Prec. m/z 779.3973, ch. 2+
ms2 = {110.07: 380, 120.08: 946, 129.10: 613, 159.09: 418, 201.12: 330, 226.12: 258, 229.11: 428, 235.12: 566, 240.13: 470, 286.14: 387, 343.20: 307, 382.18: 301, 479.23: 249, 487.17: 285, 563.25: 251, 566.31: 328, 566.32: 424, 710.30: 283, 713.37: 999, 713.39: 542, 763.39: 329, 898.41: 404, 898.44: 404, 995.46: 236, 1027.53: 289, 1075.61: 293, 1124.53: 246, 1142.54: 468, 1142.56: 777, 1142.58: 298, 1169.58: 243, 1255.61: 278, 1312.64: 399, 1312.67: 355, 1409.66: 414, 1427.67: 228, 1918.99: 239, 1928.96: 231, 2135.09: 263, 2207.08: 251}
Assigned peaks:
b3: 382.18
b5: 566.31
b6: 713.37
b8: 1027.53
b9: 1142.54
b10: 1255.61
b11: 1312.64
y2-NH3: 229.11
y3-NH3: 286.14
b9-H2O: 1124.53
b9-NH3(2+): 563.25
b12-NH3: 1409.66
immonium H: 110.07
immonium F: 120.08
immonium W: 159.09
Match: FPHLAFWQDLGNL
Confidence: almost certain, 99%
Alternatives: none in contention
Theoretical neutral mass: 1556.7776 Da
Explained intensity: 42%
Bonds covered: 7 of 12
Protein: Cation-dependent mannose-6-phosphate receptor (M6PR, P20645)
Position in protein: 223-235
Protein's organism: Homo sapiens
Neutral mass: 1556.780 Da

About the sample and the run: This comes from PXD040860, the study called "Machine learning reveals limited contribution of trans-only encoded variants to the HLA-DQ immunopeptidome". The analysed material came from Homo sapiens. Conditions of this sample: run type: fraction series; strain: IHW09013; material: HLA-homozygous B lymphoblastoid cells; medium: RPMI with 15% fetal bovine serum and sodium pyruvate; extract: HLA-DQ-bound peptides (SPVL3 antibody affinity eluate); fraction: RP-HPLC fraction 28. Sample preparation did not include digestion with a protease. Mass spectrometer: TripleTOF 5600.